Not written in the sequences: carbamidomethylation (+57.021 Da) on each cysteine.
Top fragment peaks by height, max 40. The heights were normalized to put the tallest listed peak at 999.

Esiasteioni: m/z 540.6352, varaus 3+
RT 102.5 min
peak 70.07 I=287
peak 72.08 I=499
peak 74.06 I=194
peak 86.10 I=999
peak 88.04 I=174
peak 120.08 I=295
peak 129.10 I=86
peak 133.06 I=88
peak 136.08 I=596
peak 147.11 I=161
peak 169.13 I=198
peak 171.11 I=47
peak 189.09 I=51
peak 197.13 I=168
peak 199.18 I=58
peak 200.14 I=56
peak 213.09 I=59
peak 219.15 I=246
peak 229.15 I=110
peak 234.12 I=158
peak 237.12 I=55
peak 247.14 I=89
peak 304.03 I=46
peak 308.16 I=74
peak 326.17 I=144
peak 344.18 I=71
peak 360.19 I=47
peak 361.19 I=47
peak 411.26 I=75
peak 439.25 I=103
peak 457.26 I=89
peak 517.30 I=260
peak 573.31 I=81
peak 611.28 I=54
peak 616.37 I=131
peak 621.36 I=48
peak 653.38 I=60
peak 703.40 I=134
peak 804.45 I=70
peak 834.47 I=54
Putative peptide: ETLLPVYTSVGEAIK
ID confidence: very high
Modifications: none
Monoisotopic mass: 1618.8818 Da
Precursor error: +1.2 ppm
Intensity explained: 72%
Cleavages seen: 8 of 14
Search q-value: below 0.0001
Protein match: ATP-citrate synthase (CNAG_04640, J9W0K1)
Location: 589-603
Organism: Cryptococcus neoformans
Measured neutral mass: 1618.884 Da
Order not fixed by the main ion series: E1-L3, P5-V6, G11-I14
Fragment annotation:
imm. L/I 86.10
imm. Y 136.08
imm. V 72.08
imm. P 70.07
y5 517.30
internal PV-CO 169.13
y1²⁺ 74.06
internal PV 197.13
y1 147.11
b3-H2O 326.17
y7 703.40
y6 616.37
b4-H2O 439.25
b4 457.26
y1-H2O 129.10
y11-H2O²⁺ 573.31
b3 344.18
y8 804.45
b6 653.38
b2-H2O 213.09
internal TS 189.09
internal PVY 360.19

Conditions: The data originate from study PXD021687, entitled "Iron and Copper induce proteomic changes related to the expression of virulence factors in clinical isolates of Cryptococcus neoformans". The biological source of the sample is Cryptococcus neoformans VNI. The sample: strain: clinical isolate 2807 (VNI); material: cytoplasmic protein extract of yeast cells; medium: minimal medium. Proteins were subjected to digestion with trypsin. MS instrument: Q Exactive HF.